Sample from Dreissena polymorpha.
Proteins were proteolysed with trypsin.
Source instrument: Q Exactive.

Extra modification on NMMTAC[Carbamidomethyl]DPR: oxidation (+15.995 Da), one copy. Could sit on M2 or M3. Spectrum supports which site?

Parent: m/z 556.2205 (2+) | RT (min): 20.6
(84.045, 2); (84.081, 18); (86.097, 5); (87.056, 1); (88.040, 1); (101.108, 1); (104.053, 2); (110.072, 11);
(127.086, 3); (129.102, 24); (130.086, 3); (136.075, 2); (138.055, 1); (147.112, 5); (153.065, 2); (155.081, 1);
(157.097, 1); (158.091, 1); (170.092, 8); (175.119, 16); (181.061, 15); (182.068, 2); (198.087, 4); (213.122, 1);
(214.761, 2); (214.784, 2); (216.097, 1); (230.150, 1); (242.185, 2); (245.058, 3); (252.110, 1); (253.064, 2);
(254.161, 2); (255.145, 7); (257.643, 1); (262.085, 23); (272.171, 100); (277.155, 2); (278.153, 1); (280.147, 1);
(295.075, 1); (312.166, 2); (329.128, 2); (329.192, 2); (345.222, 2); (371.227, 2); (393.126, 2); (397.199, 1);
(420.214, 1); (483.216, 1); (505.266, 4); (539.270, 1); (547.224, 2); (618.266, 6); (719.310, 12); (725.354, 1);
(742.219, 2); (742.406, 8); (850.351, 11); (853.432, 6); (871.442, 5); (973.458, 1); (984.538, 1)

The location is M2: NM[Oxidation]MTAC[Carbamidomethyl]DPR. Agreement with b2 at 262.085 and y7 at 850.351 is found for M2 but not for M3.

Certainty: 0.99
Peak identities: 87.056: a1; 88.040: imm D; 104.053: imm M; 158.091: y1-NH3; 175.119: y1; 198.087: b2-CH4SO; 245.058: b2-NH3; 254.161: y2-H2O; 255.145: y2-NH3; 262.085: b2; 272.171: y2; 329.128: b3-CH4SO; 393.126: b3; 547.224: y4; 618.266: y5; 719.310: y6; 850.351: y7